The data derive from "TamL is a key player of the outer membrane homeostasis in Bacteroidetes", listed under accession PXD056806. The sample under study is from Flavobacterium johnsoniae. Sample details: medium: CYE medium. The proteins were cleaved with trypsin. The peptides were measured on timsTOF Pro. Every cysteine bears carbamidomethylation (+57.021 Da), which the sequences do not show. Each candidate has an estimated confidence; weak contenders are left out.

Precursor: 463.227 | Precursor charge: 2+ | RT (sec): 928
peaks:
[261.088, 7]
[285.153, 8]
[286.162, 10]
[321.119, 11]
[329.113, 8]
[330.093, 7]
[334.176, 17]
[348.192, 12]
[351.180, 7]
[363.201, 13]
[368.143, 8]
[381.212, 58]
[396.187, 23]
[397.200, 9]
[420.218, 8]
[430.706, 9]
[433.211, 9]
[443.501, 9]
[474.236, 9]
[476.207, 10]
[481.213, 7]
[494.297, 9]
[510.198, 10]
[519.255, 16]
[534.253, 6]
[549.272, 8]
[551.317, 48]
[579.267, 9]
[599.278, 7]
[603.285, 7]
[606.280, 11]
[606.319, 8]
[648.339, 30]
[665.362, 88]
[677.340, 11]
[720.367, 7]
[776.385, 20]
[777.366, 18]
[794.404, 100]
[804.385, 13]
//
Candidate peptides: {"MENGIYAK": "confident, 99%"}
Modifications: none | Chemical formula: C40H64N10O13S | Calculated mass: 924.4375 Da | Explained intensity: 60% | Backbone bonds with an ion: 5 of 7 | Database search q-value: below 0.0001 | Precursor neutral mass: 924.439 Da | Order not fixed by the main ion series: Y6-K8
Peak annotations: 794.404 = y7 | 665.362 = y6 | 381.212 = y3 | 551.317 = y5 | 648.339 = y6-NH3 | 776.385 = y7-H2O | 334.176 = internal GIY | 363.201 = y3-H2O | 348.192 = internal IYA | 494.297 = y4 | 285.153 = internal NGI | 261.088 = b2